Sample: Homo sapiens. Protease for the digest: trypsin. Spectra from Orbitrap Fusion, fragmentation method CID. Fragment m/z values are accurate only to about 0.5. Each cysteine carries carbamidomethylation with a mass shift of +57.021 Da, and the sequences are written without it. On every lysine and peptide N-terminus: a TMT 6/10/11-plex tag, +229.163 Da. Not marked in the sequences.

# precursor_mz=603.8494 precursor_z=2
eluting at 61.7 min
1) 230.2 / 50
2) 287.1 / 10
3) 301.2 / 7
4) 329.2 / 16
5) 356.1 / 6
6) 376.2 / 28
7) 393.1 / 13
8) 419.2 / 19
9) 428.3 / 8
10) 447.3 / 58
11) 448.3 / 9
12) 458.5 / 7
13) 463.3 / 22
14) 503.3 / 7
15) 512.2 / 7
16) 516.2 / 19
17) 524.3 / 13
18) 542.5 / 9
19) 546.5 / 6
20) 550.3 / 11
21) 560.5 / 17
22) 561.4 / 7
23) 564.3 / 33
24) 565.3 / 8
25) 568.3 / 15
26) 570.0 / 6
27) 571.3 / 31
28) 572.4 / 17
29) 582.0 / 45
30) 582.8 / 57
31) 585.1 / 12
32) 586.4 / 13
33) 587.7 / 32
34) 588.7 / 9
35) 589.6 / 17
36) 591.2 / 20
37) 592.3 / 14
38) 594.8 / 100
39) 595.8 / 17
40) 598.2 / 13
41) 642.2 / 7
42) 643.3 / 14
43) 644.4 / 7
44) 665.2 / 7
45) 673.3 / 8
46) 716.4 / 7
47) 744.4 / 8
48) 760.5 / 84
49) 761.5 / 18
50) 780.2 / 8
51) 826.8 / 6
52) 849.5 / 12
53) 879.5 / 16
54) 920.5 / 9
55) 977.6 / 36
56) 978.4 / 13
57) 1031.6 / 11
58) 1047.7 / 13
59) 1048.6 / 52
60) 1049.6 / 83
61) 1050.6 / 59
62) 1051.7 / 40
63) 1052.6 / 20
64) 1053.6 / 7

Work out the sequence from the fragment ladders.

The neutral mass calculated from the precursor m/z 603.8494 and charge 2+ is 1205.684 Da.

y ladder as read from the C-terminus, with water plus a proton (19.018) as the base:
y1 376.2: +357.2 = K(+229.16)
y2 463.3: +87.1 = S
y3 564.3: +101.0 = T
y5 760.5: +196.2 = a gap (could be P + V, in either order)
y6 920.5: +160.0 = C(+57.02)
Interval from the last y ion to the full peptide (MH+): 286.2 = G with the terminal +229.16

Here is the b series, read from the N-terminus and starting from a proton (1.007):
b1 287.1: +286.1 = G with the terminal +229.16
b2 447.3: +160.2 = C(+57.02)
b4 643.3: +196.0 = a gap (could be P + V, in either order)
b5 744.4: +101.1 = T
Subtract the last b ion from the whole peptide (MH+, less water): 444.3 = a gap (could be K(+229.16) + S, in either order)

The steps fix GC[gap 196.0]TSK, where a mass stands for residues that they leave open.

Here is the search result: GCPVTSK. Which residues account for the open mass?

Gap 196.0 -> PV (196.121)
Calculated mass 1205.684 Da; observed 1205.684 Da.

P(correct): 95%
Explained peaks: b1 287.1, y1 376.2, a2 419.2, b2 447.3, b2 isotope 448.3, y2 463.3, y3 564.3, y3 isotope 565.3, precursor-H2O++ 594.8, b4 643.3, b4 isotope 644.4, a5 716.4, b5 744.4, y5 760.5, y5 isotope 761.5, y6 920.5